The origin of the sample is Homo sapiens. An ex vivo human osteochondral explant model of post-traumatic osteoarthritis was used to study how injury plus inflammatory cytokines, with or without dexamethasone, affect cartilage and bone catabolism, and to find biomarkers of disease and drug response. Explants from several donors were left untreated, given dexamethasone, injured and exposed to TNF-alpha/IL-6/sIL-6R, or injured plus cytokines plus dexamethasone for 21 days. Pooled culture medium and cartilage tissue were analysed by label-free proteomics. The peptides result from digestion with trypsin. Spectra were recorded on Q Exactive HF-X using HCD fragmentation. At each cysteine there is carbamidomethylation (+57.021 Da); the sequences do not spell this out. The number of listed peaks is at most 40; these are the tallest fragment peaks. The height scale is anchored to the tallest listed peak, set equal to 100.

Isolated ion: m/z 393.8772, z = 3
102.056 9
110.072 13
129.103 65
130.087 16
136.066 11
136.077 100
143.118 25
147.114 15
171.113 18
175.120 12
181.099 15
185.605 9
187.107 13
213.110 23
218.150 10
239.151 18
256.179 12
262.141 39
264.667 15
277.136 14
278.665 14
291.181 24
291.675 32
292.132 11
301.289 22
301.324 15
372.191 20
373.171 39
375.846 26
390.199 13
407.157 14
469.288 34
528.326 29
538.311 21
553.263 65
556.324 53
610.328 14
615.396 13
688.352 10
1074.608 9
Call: VRVNSAYQDK, probability 99%
Calculated monoisotopic mass: 1178.6044 Da | Backbone bonds with an ion: 7 of 9 | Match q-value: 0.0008 | Source protein: Aggrecan core protein (ACAN, P16112) | Position in protein: 94-103 | Protein's organism: Homo sapiens
Matched peaks:
102.056 9 ?
110.072 13 ?
129.103 65 y1-H2O
130.087 16 y1-NH3
136.066 11 ?
136.077 100 immonium Y
143.118 25 ?
147.114 15 y1
171.113 18 ?
175.120 12 ?
181.099 15 ?
185.605 9 ?
187.107 13 ?
213.110 23 ?
218.150 10 ?
239.151 18 b2-NH3
256.179 12 b2
262.141 39 y2
264.667 15 ?
277.136 14 y4++
278.665 14 b5++
291.181 24 ?
291.675 32 ?
292.132 11 int(YQ)
301.289 22 ?
301.324 15 ?
372.191 20 y3-H2O
373.171 39 y3-NH3
375.846 26 ?
390.199 13 y3
407.157 14 int(YQD)
469.288 34 b4
528.326 29 a5
538.311 21 b5-H2O
553.263 65 y4
556.324 53 b5
610.328 14 b6-NH3
615.396 13 ?
688.352 10 ?
1074.608 9 ?